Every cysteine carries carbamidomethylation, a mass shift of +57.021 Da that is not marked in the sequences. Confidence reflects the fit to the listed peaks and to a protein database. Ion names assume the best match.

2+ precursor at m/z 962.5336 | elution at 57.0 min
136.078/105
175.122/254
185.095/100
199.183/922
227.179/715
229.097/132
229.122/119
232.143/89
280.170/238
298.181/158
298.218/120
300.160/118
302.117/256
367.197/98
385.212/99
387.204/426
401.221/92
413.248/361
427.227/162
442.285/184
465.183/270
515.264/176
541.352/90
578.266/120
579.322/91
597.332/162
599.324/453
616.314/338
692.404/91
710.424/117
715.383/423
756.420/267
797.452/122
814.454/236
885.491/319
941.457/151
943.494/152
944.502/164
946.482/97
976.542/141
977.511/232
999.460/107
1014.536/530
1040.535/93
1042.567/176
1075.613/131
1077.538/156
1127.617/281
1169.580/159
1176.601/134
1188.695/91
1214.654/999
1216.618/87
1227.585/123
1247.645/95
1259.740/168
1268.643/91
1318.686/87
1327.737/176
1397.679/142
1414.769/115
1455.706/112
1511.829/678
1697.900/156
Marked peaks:
175.122: y1
185.095: internal PS
199.183: a2
227.179: b2
280.170: internal PSI-18
298.181: internal PSI
298.218: b3
300.160: internal IAD
385.212: internal PSIS
387.204: y3
413.248: b4
515.264: y4
579.322: b6-18
597.332: b6
599.324: y11-17^2
616.314: y5
692.404: b7-18
710.424: b7
715.383: y6
756.420: y14^2
797.452: b8
814.454: y7
885.491: y8
1014.536: y9
1127.617: y10
1214.654: y11
1327.737: y12
1414.769: y13
1511.829: y14
1697.900: y16
Interpretation: LIADPSISIEAVVTQPDR 99%
Modified residues: none
Chemical formula: C84H142N22O29
Calculated monoisotopic mass: 1923.0313 Da
Matched intensity: 67%
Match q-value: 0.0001
Organism: Brochothrix thermosphacta
Observed mass: 1923.053 Da
Stretches of unproven order: P16-D17

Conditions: Experimental condition: material: bacterial cells; medium: meat simulation medium; time: exponential growth phase. The proteins were cleaved with trypsin. Spectra from Q Exactive HF-X, fragmentation method HCD.